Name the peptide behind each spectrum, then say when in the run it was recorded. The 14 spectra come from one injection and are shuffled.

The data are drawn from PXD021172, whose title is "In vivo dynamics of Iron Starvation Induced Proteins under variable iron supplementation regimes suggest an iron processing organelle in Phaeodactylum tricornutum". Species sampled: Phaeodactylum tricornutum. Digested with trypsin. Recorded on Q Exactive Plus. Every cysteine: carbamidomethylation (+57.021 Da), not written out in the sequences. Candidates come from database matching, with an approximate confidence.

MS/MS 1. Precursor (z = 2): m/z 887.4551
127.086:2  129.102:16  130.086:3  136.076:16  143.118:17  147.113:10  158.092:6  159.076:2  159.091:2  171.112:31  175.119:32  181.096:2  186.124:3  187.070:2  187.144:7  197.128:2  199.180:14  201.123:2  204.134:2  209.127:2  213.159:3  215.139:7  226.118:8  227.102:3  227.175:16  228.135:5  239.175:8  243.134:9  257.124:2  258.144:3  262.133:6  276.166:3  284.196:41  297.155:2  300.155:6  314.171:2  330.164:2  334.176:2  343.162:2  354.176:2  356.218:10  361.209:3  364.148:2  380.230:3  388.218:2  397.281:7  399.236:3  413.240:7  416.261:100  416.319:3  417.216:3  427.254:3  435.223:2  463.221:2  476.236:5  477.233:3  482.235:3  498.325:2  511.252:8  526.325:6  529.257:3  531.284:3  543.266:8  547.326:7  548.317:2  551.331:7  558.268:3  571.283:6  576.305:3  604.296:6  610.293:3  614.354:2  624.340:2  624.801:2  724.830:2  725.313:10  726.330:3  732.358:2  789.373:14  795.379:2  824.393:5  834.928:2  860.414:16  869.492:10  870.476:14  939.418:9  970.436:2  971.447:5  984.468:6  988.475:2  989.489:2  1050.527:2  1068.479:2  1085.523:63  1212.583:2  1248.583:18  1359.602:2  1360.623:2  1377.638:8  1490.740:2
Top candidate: AVLLEYPQAGQQDVDK [0.99]
Interpreted peaks: 129.102 y1-H2O, 130.086 y1-NH3, 136.076 immonium Y, 143.118 a2, 147.113 y1, 171.112 b2, 257.124 int QAG, 284.196 b3, 297.155 int PQA, 343.162 int QDV, 354.176 int PQAG, 356.218 int LLE, 361.209 y3, 397.281 b4, 476.236 y4, 482.235 int PQAGQ, 526.325 b5, 543.266 y10++, 604.296 y5, 610.293 int PQAGQQ, 624.801 y11++, 732.358 y6, 789.373 y7, 860.414 y8, 971.447 y9-NH3, 988.475 y9, 1068.479 y10-NH3, 1085.523 y10, 1248.583 y11, 1359.602 y12-H2O, 1360.623 y12-NH3, 1377.638 y12
Eluted at 45.1 min

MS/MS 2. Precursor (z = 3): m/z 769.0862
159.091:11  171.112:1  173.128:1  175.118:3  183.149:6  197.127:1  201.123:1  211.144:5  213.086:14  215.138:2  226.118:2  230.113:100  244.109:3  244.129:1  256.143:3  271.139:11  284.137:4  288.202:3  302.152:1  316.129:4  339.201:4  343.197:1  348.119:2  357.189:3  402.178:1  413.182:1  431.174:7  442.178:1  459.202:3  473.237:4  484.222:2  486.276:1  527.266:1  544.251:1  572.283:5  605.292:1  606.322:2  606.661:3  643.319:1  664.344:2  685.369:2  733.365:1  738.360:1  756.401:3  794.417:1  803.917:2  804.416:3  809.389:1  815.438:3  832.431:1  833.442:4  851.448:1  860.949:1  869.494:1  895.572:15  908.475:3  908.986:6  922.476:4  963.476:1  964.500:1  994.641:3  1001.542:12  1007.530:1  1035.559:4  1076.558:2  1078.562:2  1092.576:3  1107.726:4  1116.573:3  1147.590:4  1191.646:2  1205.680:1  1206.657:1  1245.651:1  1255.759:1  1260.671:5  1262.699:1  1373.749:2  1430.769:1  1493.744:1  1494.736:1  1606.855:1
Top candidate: AAQMGILALMVHEQLGVSLIPN [0.99]
Interpreted peaks: 171.112 int GI, 173.128 int SL-CO, 183.149 int IP-CO, 201.123 int SL, 211.144 int IP, 213.086 y2-NH3, 226.118 int GVS-H2O, 230.113 y2, 244.129 int GVS, 271.139 b3, 302.152 int MGI, 343.197 y3, 402.178 b4, 442.178 b5-NH3, 459.202 b5, 572.283 b6, 685.369 b7, 756.401 b8, 803.917 b15++, 804.416 b15++ 13C, 832.431 b16++, 869.494 b9, 1206.657 y11, 1493.744 b14, 1494.736 b14 13C, 1606.855 b15
Eluted at 90.5 min

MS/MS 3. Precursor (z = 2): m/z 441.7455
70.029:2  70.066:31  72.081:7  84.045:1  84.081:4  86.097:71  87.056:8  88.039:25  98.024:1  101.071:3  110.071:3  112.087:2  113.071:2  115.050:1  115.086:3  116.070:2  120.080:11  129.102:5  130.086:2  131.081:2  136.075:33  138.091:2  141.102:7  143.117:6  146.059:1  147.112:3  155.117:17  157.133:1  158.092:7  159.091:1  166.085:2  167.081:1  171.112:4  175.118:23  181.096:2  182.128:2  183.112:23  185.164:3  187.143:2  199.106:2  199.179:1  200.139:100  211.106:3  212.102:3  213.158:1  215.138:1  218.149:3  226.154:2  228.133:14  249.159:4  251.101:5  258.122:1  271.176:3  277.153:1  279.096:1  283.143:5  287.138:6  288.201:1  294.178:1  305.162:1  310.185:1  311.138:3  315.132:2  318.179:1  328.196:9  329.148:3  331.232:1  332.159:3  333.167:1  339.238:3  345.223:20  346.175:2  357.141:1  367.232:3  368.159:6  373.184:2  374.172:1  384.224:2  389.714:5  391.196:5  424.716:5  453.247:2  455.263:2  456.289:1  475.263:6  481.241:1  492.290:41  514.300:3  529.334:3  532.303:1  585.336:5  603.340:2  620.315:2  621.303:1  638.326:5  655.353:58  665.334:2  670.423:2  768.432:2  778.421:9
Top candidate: NLYFGIR [0.99]
Interpreted peaks: 86.097 immonium L/I, 87.056 a1, 112.087 immonium R-NH3, 120.080 immonium F, 136.075 immonium Y, 143.117 int GI-CO, 158.092 y1-NH3, 171.112 int GI, 175.118 y1, 200.139 a2, 211.106 b2-NH3, 228.133 b2, 249.159 int LY-CO, 271.176 y2-NH3, 277.153 int LY, 283.143 int YF-CO, 288.201 y2, 311.138 int YF, 318.179 int FGI, 328.196 y3-NH3, 345.223 y3, 368.159 int YFG, 373.184 b3-H2O, 374.172 b3-NH3, 391.196 b3, 475.263 y4-NH3, 481.241 int LYFG, 492.290 y4, 638.326 y5-NH3, 655.353 y5, 768.432 y6
Eluted at 46.3 min

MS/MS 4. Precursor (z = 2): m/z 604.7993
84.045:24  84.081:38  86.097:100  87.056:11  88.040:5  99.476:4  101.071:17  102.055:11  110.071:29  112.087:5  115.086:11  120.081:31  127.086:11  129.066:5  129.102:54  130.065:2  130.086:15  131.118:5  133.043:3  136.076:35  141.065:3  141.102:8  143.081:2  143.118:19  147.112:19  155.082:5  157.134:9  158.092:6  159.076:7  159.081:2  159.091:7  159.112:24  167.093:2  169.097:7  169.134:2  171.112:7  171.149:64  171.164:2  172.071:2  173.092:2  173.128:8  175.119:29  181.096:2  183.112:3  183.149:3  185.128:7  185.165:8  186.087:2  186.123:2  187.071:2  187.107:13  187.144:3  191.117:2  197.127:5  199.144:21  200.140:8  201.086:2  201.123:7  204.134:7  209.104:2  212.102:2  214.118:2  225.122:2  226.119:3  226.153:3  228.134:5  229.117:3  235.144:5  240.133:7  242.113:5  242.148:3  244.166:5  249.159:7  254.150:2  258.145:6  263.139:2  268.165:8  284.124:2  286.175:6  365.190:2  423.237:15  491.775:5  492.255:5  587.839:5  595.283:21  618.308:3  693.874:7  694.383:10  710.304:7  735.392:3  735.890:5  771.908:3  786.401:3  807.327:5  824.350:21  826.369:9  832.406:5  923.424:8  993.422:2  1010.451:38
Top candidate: VVSVNDGDTFR [0.99]
Interpreted peaks: 87.056 immonium N, 88.040 immonium D, 112.087 immonium R-NH3, 120.081 immonium F, 158.092 y1-NH3, 171.149 a2, 175.119 y1, 199.144 b2, 268.165 b3-H2O, 286.175 b3, 423.237 y3, 595.283 y5, 710.304 y6, 807.327 y7-NH3, 824.350 y7, 923.424 y8, 993.422 y9-NH3, 1010.451 y9
Eluted at 29.9 min

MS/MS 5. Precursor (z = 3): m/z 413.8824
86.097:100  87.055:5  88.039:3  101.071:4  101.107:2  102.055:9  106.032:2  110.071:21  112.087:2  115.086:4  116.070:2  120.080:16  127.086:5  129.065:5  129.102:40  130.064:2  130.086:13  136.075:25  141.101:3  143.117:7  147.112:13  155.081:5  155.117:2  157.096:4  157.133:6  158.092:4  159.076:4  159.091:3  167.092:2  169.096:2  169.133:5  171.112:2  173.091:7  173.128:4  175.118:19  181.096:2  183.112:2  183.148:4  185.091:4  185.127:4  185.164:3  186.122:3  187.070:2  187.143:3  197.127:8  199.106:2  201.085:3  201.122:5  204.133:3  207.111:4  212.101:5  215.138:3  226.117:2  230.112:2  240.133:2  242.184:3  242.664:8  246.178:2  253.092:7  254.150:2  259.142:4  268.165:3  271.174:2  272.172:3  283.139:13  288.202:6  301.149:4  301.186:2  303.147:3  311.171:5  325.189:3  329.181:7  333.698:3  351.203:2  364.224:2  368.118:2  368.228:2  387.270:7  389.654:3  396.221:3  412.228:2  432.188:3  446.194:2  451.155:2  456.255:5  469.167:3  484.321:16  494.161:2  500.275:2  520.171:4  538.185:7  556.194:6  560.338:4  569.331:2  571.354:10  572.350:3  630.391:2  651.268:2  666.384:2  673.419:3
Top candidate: HDDTSISPVIR [0.99]
Interpreted peaks: 86.097 immonium L/I, 88.039 immonium D, 110.071 immonium H, 112.087 immonium R-NH3, 158.092 y1-NH3, 175.118 y1, 242.664 y4++, 253.092 b2, 271.174 y2-NH3, 288.202 y2, 368.118 b3, 387.270 y3, 451.155 b4-H2O, 469.167 b4, 484.321 y4, 538.185 b5-H2O, 556.194 b5, 571.354 y5, 651.268 b6-H2O
Eluted at 25.8 min

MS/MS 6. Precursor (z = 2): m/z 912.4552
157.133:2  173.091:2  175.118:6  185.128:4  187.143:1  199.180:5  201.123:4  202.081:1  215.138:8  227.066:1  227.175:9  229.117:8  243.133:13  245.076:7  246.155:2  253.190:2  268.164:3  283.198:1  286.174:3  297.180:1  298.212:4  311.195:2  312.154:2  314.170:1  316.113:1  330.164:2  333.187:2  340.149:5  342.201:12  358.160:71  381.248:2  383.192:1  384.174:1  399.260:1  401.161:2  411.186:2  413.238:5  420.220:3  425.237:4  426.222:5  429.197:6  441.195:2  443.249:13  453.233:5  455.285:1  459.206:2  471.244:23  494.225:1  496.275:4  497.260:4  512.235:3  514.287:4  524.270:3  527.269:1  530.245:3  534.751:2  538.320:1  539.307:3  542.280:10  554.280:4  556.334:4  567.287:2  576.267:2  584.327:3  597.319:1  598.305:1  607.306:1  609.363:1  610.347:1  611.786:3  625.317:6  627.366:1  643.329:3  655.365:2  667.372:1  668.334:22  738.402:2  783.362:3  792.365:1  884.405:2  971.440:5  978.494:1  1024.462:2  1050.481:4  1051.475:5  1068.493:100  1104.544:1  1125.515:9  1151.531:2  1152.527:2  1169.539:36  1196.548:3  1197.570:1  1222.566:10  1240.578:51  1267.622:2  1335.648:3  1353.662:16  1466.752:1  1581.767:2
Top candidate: IEDLLATPSTDTFSSAR [0.99]
Interpreted peaks: 157.133 int LA-CO, 173.091 int AT, 175.118 y1, 185.128 int LA, 199.180 int LL-CO, 201.123 int DL-CO, 215.138 a2, 227.066 int ED-H2O, 227.175 int LL, 229.117 int DL, 243.133 b2, 245.076 int ED, 246.155 y2, 268.164 int LAT-H2O, 286.174 int LAT, 298.212 int LLA, 330.164 a3, 333.187 y3, 340.149 b3-H2O, 342.201 int DLL, 358.160 b3, 399.260 int LLAT, 413.238 int DLLA, 420.220 y4, 443.249 a4, 453.233 b4-H2O, 471.244 b4, 534.751 y10++, 556.334 a5, 567.287 y5, 576.267 y11-H2O++, 584.327 b5, 611.786 y12-H2O++, 627.366 a6, 655.365 b6, 668.334 y6, 738.402 b7-H2O, 783.362 y7, 884.405 y8, 971.440 y9, 1050.481 y10-H2O, 1051.475 y10-NH3, 1068.493 y10, 1151.531 y11-H2O, 1152.527 y11-H2O 13C, 1169.539 y11, 1222.566 y12-H2O, 1240.578 y12, 1335.648 y13-H2O, 1353.662 y13, 1466.752 y14, 1581.767 y15
Eluted at 55.4 min

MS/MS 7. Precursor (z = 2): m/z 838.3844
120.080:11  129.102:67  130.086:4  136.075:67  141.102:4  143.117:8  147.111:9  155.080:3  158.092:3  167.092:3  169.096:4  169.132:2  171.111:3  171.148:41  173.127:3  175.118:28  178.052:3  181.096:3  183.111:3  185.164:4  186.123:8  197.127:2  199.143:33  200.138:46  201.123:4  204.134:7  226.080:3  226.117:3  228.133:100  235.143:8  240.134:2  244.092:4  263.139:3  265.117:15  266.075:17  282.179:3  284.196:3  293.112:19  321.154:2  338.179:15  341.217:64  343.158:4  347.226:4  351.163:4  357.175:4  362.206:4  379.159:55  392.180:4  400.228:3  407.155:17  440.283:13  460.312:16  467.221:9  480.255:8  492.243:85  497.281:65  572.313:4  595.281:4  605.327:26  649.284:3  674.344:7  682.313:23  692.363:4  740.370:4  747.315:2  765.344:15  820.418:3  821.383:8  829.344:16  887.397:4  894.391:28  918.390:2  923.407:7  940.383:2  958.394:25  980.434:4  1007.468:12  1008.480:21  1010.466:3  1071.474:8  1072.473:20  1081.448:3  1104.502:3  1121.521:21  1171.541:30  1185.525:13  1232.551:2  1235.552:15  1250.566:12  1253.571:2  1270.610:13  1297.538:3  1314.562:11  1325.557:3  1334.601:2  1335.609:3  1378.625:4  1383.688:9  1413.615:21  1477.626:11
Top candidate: VVYENLEM[+15.9949]SQEYR [0.99]
Interpreted peaks: 136.075 immonium Y, 158.092 y1-NH3, 171.148 a2, 175.118 y1, 199.143 b2, 321.154 y2-NH3, 338.179 y2, 357.175 int ENL, 362.206 b3, 392.180 int VYE, 407.155 int YEN, 467.221 y3, 595.281 y4, 649.284 y10-NH3++, 682.313 y5, 765.344 y6-CH4SO, 829.344 y6, 894.391 y7-CH4SO, 940.383 y7-H2O, 958.394 y7, 1071.474 y8, 1121.521 y9-CH4SO, 1185.525 y9, 1250.566 y10-CH4SO, 1297.538 y10-NH3, 1314.562 y10, 1413.615 y11-CH4SO, 1477.626 y11
Eluted at 36.5 min

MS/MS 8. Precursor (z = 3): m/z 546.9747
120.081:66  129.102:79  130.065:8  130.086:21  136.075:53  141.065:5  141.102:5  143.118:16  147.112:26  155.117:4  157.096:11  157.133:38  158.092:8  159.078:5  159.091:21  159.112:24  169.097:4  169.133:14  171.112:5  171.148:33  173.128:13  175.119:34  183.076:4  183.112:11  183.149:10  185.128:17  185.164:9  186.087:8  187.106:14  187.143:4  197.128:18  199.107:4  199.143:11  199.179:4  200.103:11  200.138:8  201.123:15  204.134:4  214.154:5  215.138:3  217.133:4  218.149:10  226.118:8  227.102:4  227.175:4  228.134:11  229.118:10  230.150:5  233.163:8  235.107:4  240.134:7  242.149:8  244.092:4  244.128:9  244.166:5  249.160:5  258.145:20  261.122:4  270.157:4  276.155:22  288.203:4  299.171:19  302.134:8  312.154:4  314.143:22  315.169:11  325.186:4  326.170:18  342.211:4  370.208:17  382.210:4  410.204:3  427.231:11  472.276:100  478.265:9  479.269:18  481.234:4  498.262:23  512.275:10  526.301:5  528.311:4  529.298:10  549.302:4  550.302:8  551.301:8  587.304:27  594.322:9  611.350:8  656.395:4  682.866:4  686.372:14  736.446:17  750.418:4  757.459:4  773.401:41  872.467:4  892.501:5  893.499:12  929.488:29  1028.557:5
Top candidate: ALNAQIVGVSVDPVEK [0.99]
Interpreted peaks: 129.102 y1-H2O, 130.086 y1-NH3, 147.112 y1, 157.133 a2, 185.128 b2, 226.118 int GVS-H2O, 244.128 int GVS, 258.145 y2-H2O, 276.155 y2, 299.171 b3, 302.134 int SVD, 312.154 int VDP, 314.143 int NAQ, 326.170 int PVE, 342.211 a4, 370.208 b4, 427.231 int LNAQ, 472.276 y4, 481.234 b5-NH3, 498.262 b5, 587.304 y5, 594.322 b6-NH3, 611.350 b6, 686.372 y6, 750.418 b8-NH3, 773.401 y7, 872.467 y8, 929.488 y9, 1028.557 y10
Eluted at 51.4 min

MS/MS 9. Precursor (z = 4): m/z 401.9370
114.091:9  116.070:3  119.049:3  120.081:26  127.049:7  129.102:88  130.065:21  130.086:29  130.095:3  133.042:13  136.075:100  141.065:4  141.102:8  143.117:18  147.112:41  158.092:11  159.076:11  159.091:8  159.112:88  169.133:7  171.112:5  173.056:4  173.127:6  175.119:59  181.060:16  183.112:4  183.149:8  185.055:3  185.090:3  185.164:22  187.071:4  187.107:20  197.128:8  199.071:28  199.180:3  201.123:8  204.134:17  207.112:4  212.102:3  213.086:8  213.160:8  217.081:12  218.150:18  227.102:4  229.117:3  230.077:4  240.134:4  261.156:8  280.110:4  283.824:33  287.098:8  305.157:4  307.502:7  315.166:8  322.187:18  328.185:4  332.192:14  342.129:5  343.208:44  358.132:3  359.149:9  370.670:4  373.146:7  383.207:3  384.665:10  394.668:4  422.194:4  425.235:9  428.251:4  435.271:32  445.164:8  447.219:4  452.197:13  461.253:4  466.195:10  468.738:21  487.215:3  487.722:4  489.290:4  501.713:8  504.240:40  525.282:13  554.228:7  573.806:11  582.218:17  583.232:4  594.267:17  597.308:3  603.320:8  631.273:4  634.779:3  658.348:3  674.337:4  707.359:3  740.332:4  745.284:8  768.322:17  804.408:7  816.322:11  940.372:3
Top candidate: SVCFHHYAVGDNAK [0.99]
Interpreted peaks: 120.081 immonium F, 129.102 y1-H2O, 130.086 y1-NH3, 133.042 immonium C(cam), 136.075 immonium Y, 147.112 y1, 159.112 a2, 187.107 b2, 201.123 y2-NH3, 218.150 y2, 287.098 int GDN, 315.166 y3-NH3, 332.192 y3, 358.132 int GDNA, 384.665 b6++, 422.194 int FHH, 445.164 int CFH, 447.219 y4, 466.195 b7++, 487.215 y5-NH3, 501.713 b8++, 504.240 y5, 582.218 int CFHH, 740.332 a6, 768.322 b6
Eluted at 18.2 min

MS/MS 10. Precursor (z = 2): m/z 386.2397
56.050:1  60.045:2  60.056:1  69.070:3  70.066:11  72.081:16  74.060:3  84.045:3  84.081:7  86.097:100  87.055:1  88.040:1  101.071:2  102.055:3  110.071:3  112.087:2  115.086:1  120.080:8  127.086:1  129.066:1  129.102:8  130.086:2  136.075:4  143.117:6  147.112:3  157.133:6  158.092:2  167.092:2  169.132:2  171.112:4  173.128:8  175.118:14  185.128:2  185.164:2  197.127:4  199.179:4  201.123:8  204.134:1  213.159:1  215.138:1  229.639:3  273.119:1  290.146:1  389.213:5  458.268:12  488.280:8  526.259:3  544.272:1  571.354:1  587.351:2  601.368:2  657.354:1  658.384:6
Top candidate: LGIVVDR [0.99]
Interpreted peaks: 72.081 immonium V, 86.097 immonium L/I, 88.040 immonium D, 112.087 immonium R-NH3, 143.117 a2, 158.092 y1-NH3, 171.112 b2, 175.118 y1, 185.164 int IV-CO, 213.159 int IV, 273.119 y2-NH3, 290.146 y2, 389.213 y3, 488.280 y4, 601.368 y5, 658.384 y6
Eluted at 31.1 min

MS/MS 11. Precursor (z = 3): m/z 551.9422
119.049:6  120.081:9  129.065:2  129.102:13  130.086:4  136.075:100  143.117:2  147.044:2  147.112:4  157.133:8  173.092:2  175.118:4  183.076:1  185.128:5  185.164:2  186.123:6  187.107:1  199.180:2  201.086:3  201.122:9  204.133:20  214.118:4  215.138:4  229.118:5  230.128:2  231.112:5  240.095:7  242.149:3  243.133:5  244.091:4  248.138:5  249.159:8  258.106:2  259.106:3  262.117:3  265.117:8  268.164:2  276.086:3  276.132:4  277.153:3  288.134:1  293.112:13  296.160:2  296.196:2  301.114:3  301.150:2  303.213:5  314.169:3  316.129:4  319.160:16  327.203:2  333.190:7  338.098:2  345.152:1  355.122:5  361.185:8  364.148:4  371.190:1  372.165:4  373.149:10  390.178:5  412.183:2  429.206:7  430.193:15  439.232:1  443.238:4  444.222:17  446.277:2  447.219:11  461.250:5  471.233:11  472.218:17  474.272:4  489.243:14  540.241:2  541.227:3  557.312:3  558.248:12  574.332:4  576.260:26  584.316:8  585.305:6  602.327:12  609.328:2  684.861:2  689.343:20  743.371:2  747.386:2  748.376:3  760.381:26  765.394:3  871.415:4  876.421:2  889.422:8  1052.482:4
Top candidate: QFGGVIYEALEQDGK [0.99]
Interpreted peaks: 120.081 immonium F, 129.102 y1-H2O, 130.086 y1-NH3, 136.075 immonium Y, 147.112 y1, 157.133 int AL-CO, 173.092 int EA-CO, 183.076 int EA-H2O, 185.128 int AL, 186.123 y2-H2O, 187.107 y2-NH3, 201.086 int EA, 204.133 y2, 214.118 int GGV, 215.138 int LE-CO, 240.095 int EQ-H2O, 243.133 int LE, 244.091 int QD, 248.138 a2, 249.159 int IY-CO, 258.106 int EQ, 259.106 b2-NH3, 262.117 int FGG, 265.117 int YE-CO, 276.132 b2, 277.153 int IY, 293.112 int YE, 296.160 int EAL-H2O, 301.114 int QDG, 301.150 y3-H2O, 314.169 int EAL, 316.129 b3-NH3, 319.160 y3, 327.203 int GGVI, 361.185 int FGGV, 364.148 int YEA, 371.190 int LEQ, 372.165 b4-H2O, 373.149 b4-NH3, 390.178 b4, 429.206 y4-H2O, 430.193 y4-NH3, 447.219 y4, 461.250 a5, 471.233 b5-H2O, 472.218 b5-NH3, 489.243 b5, 558.248 y5-H2O, 574.332 a6, 576.260 y5, 584.316 b6-H2O, 585.305 b6-NH3, 602.327 b6, 689.343 y6, 747.386 b7-H2O, 760.381 y7, 765.394 b7, 871.415 y8-H2O, 876.421 b8-H2O, 889.422 y8, 1052.482 y9
Eluted at 61.7 min

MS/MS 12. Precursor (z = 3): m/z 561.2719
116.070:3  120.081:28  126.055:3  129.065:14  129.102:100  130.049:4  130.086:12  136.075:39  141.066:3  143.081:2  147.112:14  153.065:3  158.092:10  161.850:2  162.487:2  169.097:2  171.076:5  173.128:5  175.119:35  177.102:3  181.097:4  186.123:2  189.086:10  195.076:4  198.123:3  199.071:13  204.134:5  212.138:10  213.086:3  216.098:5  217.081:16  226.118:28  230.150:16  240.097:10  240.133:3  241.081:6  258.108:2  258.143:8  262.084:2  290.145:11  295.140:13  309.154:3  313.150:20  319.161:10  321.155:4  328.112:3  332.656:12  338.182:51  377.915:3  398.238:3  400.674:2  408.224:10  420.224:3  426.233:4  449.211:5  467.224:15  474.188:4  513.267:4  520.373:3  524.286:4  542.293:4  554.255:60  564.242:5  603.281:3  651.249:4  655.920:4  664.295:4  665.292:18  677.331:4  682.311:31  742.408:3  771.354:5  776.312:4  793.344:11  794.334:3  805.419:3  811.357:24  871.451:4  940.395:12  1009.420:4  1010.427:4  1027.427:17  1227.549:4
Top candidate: TKPQSISEEQSEYR [0.98]
Interpreted peaks: 136.075 immonium Y, 158.092 y1-NH3, 175.119 y1, 189.086 int SE-CO, 198.123 int PQ-CO, 199.071 int SE-H2O, 212.138 b2-H2O, 216.098 int QS, 217.081 int SE, 226.118 int PQ, 230.150 b2, 240.097 int EQ-H2O, 258.108 int EQ, 295.140 int PQS-H2O, 313.150 int PQS, 321.155 y2-NH3, 332.656 y5-H2O++, 338.182 y2, 426.233 int PQSI, 449.211 y3-H2O, 467.224 y3, 513.267 int PQSIS, 524.286 b5-H2O, 542.293 b5, 554.255 y4, 665.292 y5-NH3, 682.311 y5, 742.408 b7, 793.344 y6-H2O, 794.334 y6-NH3, 811.357 y6, 871.451 b8, 940.395 y7, 1009.420 y8-H2O, 1010.427 y8-H2O 13C, 1027.427 y8, 1227.549 y10
Eluted at 16.1 min

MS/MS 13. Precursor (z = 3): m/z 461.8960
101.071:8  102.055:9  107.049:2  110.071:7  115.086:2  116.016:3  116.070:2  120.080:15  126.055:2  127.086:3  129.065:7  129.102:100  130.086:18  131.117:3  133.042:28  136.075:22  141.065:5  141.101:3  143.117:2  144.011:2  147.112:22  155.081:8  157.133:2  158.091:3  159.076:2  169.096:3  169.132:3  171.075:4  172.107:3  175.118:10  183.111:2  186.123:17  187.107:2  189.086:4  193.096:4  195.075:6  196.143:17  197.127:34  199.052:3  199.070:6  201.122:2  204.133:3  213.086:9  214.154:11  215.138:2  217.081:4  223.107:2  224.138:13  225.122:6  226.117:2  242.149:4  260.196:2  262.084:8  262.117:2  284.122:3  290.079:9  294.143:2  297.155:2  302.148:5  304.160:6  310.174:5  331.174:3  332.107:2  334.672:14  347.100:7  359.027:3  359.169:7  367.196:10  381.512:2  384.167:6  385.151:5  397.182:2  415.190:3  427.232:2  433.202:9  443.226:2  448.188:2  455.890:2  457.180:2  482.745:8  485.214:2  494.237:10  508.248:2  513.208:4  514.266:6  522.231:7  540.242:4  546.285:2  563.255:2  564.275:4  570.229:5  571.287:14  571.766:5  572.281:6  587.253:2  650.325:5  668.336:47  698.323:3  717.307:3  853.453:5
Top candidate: QLCEGKPGFGYK [0.99]
Interpreted peaks: 101.071 a1, 102.055 immonium E, 120.080 immonium F, 129.102 y1-H2O, 130.086 y1-NH3, 133.042 immonium C(cam), 136.075 immonium Y, 147.112 y1, 214.154 a2, 224.138 b2-H2O, 225.122 b2-NH3, 242.149 b2, 262.117 int GFG, 302.148 int PGF, 310.174 y2, 334.672 y6++, 347.100 int CEG, 359.169 int PGFG, 367.196 y3, 381.512 y10+++, 384.167 b3-H2O, 385.151 b3-NH3, 427.232 y8++, 455.890 precursor-H2O+++, 482.745 y9-H2O++, 513.208 b4-H2O, 514.266 y4, 522.231 int PGFGY, 563.255 y10-NH3++, 570.229 b5-H2O, 571.287 y5, 571.766 y10++, 668.336 y6, 698.323 b6-H2O, 853.453 y8
Eluted at 22.8 min

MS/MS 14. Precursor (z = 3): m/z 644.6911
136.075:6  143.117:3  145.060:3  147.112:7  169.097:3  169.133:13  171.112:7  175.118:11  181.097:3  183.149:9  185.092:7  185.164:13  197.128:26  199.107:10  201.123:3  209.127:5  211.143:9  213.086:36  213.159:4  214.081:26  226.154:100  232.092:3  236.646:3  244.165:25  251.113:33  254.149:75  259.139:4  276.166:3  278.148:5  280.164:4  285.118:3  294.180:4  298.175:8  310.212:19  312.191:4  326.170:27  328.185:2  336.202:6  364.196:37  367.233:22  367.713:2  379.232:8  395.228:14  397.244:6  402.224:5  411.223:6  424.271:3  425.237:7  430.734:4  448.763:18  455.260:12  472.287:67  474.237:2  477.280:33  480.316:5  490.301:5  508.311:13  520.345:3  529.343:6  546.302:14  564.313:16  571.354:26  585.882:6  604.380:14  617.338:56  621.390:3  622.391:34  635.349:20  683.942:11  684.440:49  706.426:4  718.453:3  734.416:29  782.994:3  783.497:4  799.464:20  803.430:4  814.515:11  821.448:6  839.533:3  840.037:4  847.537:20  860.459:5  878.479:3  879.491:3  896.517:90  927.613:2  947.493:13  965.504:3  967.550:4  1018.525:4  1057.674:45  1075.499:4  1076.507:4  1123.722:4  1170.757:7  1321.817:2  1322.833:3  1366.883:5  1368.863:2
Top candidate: [+42.0106]-AHILSAVSGSAPDIVPVTR [0.99]
Interpreted peaks: 143.117 int AV-CO, 145.060 int SG, 169.097 int AP, 169.133 int VP-CO, 171.112 int AV, 175.118 y1, 185.092 int PD-CO, 185.164 int IV-CO, 197.128 int VP, 201.123 int LS, 213.086 int PD, 213.159 int IV, 214.081 int SGS-H2O, 232.092 int SGS, 236.646 y4++, 251.113 b2, 259.139 y2-NH3, 276.166 y2, 280.164 int PVT-H2O, 298.175 int PVT, 310.212 int IVP, 326.170 int PDI, 328.185 int DIV, 336.202 a3, 364.196 b3, 367.713 b7++, 397.244 int VPVT, 402.224 b8-H2O++, 425.237 int PDIV, 430.734 b9-H2O++, 448.763 y8++, 455.260 y4-NH3, 472.287 y4, 477.280 b4, 546.302 b5-H2O, 564.313 b5, 571.354 y5, 617.338 b6-H2O, 635.349 b6, 684.440 y6, 706.426 a7, 734.416 b7, 799.464 y7, 821.448 b8, 860.459 b9-H2O, 878.479 b9, 896.517 y8, 947.493 b10-H2O, 965.504 b10, 967.550 y9, 1018.525 b11-H2O
Eluted at 65.3 min